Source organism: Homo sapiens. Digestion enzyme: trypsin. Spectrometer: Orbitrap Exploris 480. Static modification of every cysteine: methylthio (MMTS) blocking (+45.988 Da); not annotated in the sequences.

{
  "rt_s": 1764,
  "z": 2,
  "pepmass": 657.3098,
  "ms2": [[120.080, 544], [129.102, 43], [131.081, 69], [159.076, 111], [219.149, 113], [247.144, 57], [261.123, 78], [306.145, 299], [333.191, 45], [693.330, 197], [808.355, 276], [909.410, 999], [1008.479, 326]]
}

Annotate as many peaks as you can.
333.191  y3 +SAR
693.330  y6 +SSW
808.355  y7 +D
909.410  y8 +T
1008.479  y9 +V
159.076  b2 +SA
306.145  b3 +F
131.081  a2
219.149  int FV-CO
247.144  int FV
120.080  immonium F

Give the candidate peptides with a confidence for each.
  SAFVTDSSWSAR [very strong]